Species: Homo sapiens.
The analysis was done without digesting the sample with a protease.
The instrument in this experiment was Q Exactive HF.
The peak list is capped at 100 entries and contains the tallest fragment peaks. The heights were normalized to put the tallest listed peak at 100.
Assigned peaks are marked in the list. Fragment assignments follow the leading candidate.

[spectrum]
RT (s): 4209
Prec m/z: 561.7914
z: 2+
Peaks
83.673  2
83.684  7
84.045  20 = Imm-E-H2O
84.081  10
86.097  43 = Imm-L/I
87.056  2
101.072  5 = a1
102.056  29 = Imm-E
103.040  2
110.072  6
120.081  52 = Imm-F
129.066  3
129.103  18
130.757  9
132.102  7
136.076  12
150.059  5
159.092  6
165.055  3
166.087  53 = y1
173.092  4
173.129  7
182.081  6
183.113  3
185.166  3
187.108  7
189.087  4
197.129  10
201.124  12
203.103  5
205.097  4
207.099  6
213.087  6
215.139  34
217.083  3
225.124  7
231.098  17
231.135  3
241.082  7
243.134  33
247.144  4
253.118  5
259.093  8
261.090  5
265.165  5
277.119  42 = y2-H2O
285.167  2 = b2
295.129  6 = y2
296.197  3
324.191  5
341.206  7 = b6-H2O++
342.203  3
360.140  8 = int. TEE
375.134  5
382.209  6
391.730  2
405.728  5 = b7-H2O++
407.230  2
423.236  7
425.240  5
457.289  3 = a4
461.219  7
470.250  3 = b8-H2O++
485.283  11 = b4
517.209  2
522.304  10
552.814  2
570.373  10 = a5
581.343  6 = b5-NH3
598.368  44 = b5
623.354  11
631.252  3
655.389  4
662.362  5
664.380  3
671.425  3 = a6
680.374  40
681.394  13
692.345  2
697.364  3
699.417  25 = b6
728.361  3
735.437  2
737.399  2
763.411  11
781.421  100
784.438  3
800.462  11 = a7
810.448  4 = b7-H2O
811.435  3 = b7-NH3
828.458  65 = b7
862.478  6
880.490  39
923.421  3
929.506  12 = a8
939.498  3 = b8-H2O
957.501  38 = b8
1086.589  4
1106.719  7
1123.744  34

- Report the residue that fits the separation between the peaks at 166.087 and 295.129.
  Observed difference: 129.042. Matching residue: glutamate (E). Residue mass: 129.043.

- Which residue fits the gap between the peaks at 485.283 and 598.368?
  The spacing comes out at 113.085. That corresponds to leucine or isoleucine (L/I), residue mass 113.084.

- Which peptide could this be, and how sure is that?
  QRTVITEEF, probability 99%
Further peaks fit a co-eluting peptide: ELVTGTVRTF (2+, m/z 561.81): b2 243.134, b3 342.203, y3 423.236, y4 522.304, y5 623.354, y6 680.374, y7 781.421, y8 880.490